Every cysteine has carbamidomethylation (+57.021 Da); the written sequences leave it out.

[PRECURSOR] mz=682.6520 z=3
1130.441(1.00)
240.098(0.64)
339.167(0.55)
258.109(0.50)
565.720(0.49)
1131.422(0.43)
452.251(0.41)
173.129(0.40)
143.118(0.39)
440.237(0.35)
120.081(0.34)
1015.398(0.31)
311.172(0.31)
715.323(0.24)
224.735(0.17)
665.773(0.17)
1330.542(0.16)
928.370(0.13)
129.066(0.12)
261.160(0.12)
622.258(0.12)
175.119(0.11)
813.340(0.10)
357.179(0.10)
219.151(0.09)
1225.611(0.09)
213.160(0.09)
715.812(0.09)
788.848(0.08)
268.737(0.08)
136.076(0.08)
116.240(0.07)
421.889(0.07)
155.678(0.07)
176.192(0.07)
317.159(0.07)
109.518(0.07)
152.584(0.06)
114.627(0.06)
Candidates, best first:
1. EQVLFVSIN[Deamidated]SDEEDHQR, 99%
PTMs: deamidation on N9 | Formula: C86H132N24O34 | Bonds covered: 12 of 16 | From protein: Protein disulfide-isomerase (ANN_23936, A0ABQ8S287) | Protein positions: 341-357 | Precursor neutral mass: 2044.934 Da | Residues whose order the peaks leave open: E1-Q2, E12-D14, H15-Q16
Peaks accounted for: 120.08 = imm(F); 175.12 = y1; 213.16 = internal-VL; 240.10 = b2-H2O; 258.11 = b2; 261.16 = internal-LF; 339.17 = b3-H2O; 357.18 = b3; 440.24 = y3; 452.25 = b4-H2O; 565.72 = y9^2; 622.26 = y10^2; 665.77 = y11^2; 715.32 = y12^2; 788.85 = y13^2; 813.34 = y6; 928.37 = y7; 1015.40 = y8; 1130.44 = y9; 1330.54 = y11

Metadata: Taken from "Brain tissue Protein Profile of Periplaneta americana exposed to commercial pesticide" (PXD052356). Sampled organism(s): Periplaneta americana. Proteome of brain tissue from American cockroaches killed by exposure to a commercial pesticide (Laxman Rekha) was profiled to identify proteins expressed under pesticide stress. A single pooled brain lysate from treated insects was analysed. Recorded for this sample: material: brain tissue; treatment: commercial pesticide (Laxman Rekha). Cleavage enzyme: trypsin. The instrument in this experiment was Q Exactive; ions were fragmented by HCD.